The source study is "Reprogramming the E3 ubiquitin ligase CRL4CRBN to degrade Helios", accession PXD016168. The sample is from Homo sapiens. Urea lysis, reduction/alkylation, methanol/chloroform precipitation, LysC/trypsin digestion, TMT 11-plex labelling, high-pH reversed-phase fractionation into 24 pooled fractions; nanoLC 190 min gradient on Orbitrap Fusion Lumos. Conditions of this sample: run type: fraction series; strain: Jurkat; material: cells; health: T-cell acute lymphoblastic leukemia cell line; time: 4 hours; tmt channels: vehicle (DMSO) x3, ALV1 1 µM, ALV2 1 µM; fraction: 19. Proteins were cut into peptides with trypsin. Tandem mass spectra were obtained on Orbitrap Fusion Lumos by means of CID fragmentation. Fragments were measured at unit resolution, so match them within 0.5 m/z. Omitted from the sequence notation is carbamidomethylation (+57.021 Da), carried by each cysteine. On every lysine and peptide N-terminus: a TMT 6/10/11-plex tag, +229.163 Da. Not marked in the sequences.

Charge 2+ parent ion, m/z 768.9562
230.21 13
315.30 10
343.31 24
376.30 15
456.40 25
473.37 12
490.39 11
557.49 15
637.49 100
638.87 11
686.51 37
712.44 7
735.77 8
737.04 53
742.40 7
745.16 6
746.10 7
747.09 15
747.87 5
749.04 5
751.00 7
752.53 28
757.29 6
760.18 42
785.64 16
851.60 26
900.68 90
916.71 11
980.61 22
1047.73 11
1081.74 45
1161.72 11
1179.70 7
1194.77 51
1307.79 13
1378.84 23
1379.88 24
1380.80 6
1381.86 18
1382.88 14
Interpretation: LLTEVDFNK
Reliability: high, 99%
Formula: C65[13C]8H119N13[15N]2O20; Calculated monoisotopic mass: 1535.8965 Da; Mass error: +0.9 ppm; Share of listed intensity explained: 69%; Bonds covered: 8 of 8; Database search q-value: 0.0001; Protein: RecQ-like DNA helicase BLM (BLM, P54132); Protein's organism: Homo sapiens
Peaks accounted for: 376.30 y1, 490.39 y2, 637.49 y3, 752.53 y4, 851.60 y5, 980.61 y6, 1081.74 y7, 1194.77 y8, 343.31 b1, 456.40 b2, 557.49 b3, 686.51 b4, 785.64 b5, 900.68 b6, 1047.73 b7, 1161.72 b8, 473.37 y2-17, 315.30 a1, 760.18 precursor-18^2